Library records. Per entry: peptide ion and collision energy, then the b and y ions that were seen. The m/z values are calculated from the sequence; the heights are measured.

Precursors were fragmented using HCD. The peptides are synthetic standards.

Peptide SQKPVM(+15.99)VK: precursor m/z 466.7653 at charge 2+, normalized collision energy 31
147.113=0.143 (y1)
216.098=0.521 (b2)
246.181=0.058 (y2)
359.220=0.107 (y6^2+)
393.217=0.098 (y3)
423.249=0.003 (y7^2+)
441.246=0.017 (b4)
492.285=0.038 (y4)
540.314=0.011 (b5)
589.338=1.000 (y5)
687.349=0.017 (b6)
717.433=0.415 (y6)
786.418=0.012 (b7)
845.491=0.002 (y7)

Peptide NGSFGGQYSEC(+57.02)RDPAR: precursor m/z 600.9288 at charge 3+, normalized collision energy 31
172.072=0.028 (b2)
172.108=0.005 (y3^2+)
175.119=1.000 (y1)
259.104=0.021 (b3)
343.209=0.124 (y3)
387.687=0.015 (y6^2+)
463.194=0.003 (b5)
495.725=0.007 (y8^2+)
577.256=0.024 (y9^2+)
641.286=0.014 (y10^2+)
669.796=0.016 (y11^2+)
698.307=0.152 (y12^2+)
771.841=0.056 (y13^2+)
815.357=0.074 (y14^2+)
843.868=0.025 (y15^2+)

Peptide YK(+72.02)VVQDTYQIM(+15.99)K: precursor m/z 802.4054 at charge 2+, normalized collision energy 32
147.113=0.157 (y1)
294.148=0.131 (y2)
364.187=1.000 (b2)
407.232=0.101 (y3)
453.732=0.016 (b7^2+)
463.255=0.462 (b3)
535.291=0.053 (y4)
562.324=0.009 (b4)
690.382=0.003 (b5)
698.354=0.417 (y5)
720.874=0.016 (y11^2+)
799.402=0.014 (y6)
805.409=0.006 (b6)
914.429=0.077 (y7)
1042.487=0.069 (y8)
1141.556=0.133 (y9)
1240.624=0.131 (y10)

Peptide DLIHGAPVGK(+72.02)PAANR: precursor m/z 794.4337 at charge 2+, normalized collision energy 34
175.119=0.710 (y1)
229.118=0.382 (b2)
479.261=0.121 (b4)
491.277=0.051 (y9^2+)
528.289=0.188 (y5)
536.283=0.207 (b5)
579.319=0.333 (b11^2+)
607.320=0.193 (b6)
623.836=0.239 (y12^2+)
785.426=0.106 (y7)
803.441=0.107 (b8)
884.495=0.062 (y8)
981.548=1.000 (y9)
1052.585=0.191 (y10)
1060.579=0.124 (b10)
1109.606=0.764 (y11)
1246.665=0.174 (y12)

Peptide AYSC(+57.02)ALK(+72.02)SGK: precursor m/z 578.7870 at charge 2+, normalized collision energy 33
147.113=0.205 (y1)
204.134=0.212 (y2)
235.108=0.541 (b2)
291.166=0.636 (y3)
322.140=0.117 (b3)
491.282=0.786 (y4)
604.366=0.587 (y5)
675.404=1.000 (y6)

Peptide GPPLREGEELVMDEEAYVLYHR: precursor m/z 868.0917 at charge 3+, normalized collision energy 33
155.081=0.180 (b2)
175.119=1.000 (y1)
588.325=0.298 (y4)
589.314=0.289 (b11^2+)
687.394=0.308 (y5)
850.457=0.336 (y6)
921.494=0.186 (y7)
965.469=0.249 (b9)
1078.553=0.285 (b10)
1179.579=0.217 (y9)

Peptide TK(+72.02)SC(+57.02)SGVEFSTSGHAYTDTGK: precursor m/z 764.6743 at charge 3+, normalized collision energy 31
147.113=1.000 (y1)
204.134=0.178 (y2)
302.171=0.771 (b2)
305.182=0.375 (y3)
389.203=0.243 (b3)
420.209=0.056 (y4)
446.712=0.129 (y8^2+)
518.738=0.036 (y10^2+)
521.257=0.149 (y5)
569.262=0.054 (y11^2+)
612.778=0.094 (y12^2+)
628.777=0.036 (b11^2+)
672.293=0.008 (b12^2+)
684.320=0.141 (y6)
686.312=0.085 (y13^2+)
693.287=0.032 (b6)
750.834=0.064 (y14^2+)
755.357=0.592 (y7)
792.356=0.167 (b7)
828.879=0.124 (y16^2+)
872.395=0.266 (y17^2+)
892.416=0.023 (y8)
921.398=0.136 (b8)
949.437=0.185 (y9)
1036.469=0.089 (y10)
1137.517=0.149 (y11)
1224.549=0.218 (y12)
1256.546=0.050 (b11)
1371.618=0.170 (y13)
1500.660=0.155 (y14)
1743.782=0.044 (y17)

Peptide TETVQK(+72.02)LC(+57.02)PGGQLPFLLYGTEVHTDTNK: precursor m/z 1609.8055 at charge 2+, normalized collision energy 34
231.098=0.383 (b2)
332.145=0.614 (b3)
362.203=0.210 (y3)
431.214=0.369 (b4)
477.230=0.303 (y4)
559.272=0.433 (b5)
578.278=0.444 (y5)
715.337=1.000 (y6)
759.388=0.694 (b6)
814.405=0.427 (y7)
872.472=0.324 (b7)
943.448=0.407 (y8)
1044.496=0.197 (y9)
1101.517=0.589 (y10)
1264.580=0.609 (y11)
1377.664=0.326 (y12)
1490.749=0.256 (y13)
1734.870=0.959 (y15)

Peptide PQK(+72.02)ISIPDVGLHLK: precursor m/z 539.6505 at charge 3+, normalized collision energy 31
147.113=0.708 (y1)
213.621=0.008 (b3^2+)
226.119=0.298 (b2)
260.197=0.739 (y2)
270.163=0.119 (b4^2+)
313.679=0.413 (b5^2+)
333.719=0.052 (y6^2+)
370.221=0.019 (b6^2+)
397.256=0.271 (y3)
426.235=0.683 (b3)
439.758=1.000 (y8^2+)
476.261=0.079 (b8^2+)
496.300=0.154 (y9^2+)
510.340=0.091 (y4)
567.361=0.411 (y5)
596.358=0.016 (y11^2+)
626.351=0.666 (b5)
666.430=0.251 (y6)
739.435=0.089 (b6)
781.457=0.422 (y7)
878.509=0.670 (y8)
951.515=0.034 (b8)
1078.625=0.005 (y10)
1191.710=0.025 (y11)

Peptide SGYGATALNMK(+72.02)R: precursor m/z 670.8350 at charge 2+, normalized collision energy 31
145.061=0.080 (b2)
175.119=0.437 (y1)
308.124=0.157 (b3)
365.146=0.289 (b4)
375.235=0.132 (y2)
402.723=0.018 (y6^2+)
436.183=0.136 (b5)
453.247=0.017 (y7^2+)
506.276=0.248 (y3)
517.277=0.008 (y9^2+)
537.230=0.023 (b6)
598.808=0.006 (y10^2+)
608.267=0.039 (b7)
620.318=0.651 (y4)
627.319=0.013 (y11^2+)
721.352=0.004 (b8)
733.403=0.636 (y5)
804.440=0.834 (y6)
905.487=1.000 (y7)
976.524=0.353 (y8)
1033.546=0.766 (y9)
1166.551=0.009 (b11)
1196.609=0.054 (y10)
1253.631=0.003 (y11)

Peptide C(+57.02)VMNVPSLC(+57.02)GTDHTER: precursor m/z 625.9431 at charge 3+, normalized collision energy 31
175.119=0.502 (y1)
260.106=0.687 (b2)
304.162=0.088 (y2)
329.151=0.024 (y5^2+)
391.147=0.156 (b3)
405.209=0.065 (y3)
505.190=0.112 (b4)
542.268=0.321 (y4)
544.743=0.065 (y9^2+)
588.259=0.089 (y10^2+)
604.258=0.285 (b5)
636.786=1.000 (y11^2+)
686.320=0.078 (y12^2+)
701.311=0.023 (b6)
743.341=0.086 (y13^2+)
758.343=0.048 (y6)
808.861=0.099 (y14^2+)
815.364=0.421 (y7)
851.355=0.005 (b15^2+)
901.427=0.011 (b8)
975.395=0.265 (y8)
1088.479=0.102 (y9)
1175.511=0.105 (y10)
1272.564=0.364 (y11)
1371.632=0.048 (y12)

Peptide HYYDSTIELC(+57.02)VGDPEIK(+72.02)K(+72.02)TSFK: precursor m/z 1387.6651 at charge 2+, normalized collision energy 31
147.113=0.143 (y1)
294.181=0.071 (y2)
301.130=0.415 (b2)
381.213=0.188 (y3)
464.193=0.132 (b3)
482.261=0.241 (y4)
579.220=0.491 (b4)
666.252=0.177 (b5)
682.377=0.244 (y5)
767.299=0.168 (b6)
880.384=0.427 (b7)
882.493=0.236 (y6)
995.577=0.076 (y7)
1009.426=0.381 (b8)
1122.510=0.341 (b9)
1221.672=1.000 (y9)
1336.699=0.094 (y10)
1393.721=0.302 (y11)
1438.631=0.363 (b12)
1492.789=0.197 (y12)